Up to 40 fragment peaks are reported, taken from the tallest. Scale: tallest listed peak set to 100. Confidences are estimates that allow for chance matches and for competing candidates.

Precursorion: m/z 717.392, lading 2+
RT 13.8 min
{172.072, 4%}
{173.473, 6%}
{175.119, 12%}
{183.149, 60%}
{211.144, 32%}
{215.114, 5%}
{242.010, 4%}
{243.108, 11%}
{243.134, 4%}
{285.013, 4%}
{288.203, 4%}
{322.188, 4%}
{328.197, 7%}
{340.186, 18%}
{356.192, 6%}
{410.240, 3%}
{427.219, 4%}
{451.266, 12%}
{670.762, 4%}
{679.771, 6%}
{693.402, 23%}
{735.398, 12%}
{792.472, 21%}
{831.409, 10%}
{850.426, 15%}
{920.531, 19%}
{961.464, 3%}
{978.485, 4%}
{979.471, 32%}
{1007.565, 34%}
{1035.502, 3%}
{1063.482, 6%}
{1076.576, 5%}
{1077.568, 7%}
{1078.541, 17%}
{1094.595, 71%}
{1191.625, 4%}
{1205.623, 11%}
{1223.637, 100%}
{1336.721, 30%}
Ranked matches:
- PLESSQVK[+114.0429]YLR: firm, 99%
PTMs: a diglycine remnant of ubiquitin on K8 | Theoretical neutral mass: 1432.7674 Da | Backbone bonds with an ion: 10 of 10 | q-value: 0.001 | Species: Mus musculus | Neutral mass: 1432.769 Da | Residues whose order the peaks leave open: none
What each peak is: 175.119 [y1+] | 183.149 [a2+] | 211.144 [b2+] | 243.134 [LE internal] | 288.203 [y2+] | 340.186 [b3+] | 427.219 [b4+] | 451.266 [y3+] | 693.402 [y4+] | 792.472 [y5+] | 920.531 [y6+] | 1007.565 [y7+] | 1076.576 [y8-H2O+] | 1077.568 [y8-NH3+] | 1094.595 [y8+] | 1205.623 [y9-H2O+] | 1223.637 [y9+] | 1336.721 [y10+]

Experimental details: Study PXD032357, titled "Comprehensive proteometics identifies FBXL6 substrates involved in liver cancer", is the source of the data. Biological source: Mus musculus. Conditions of this sample: material: liver tissue; health: tumour-adjacent tissue. The digesting enzyme was trypsin. Instrument: Orbitrap Fusion; fragmentation: HCD.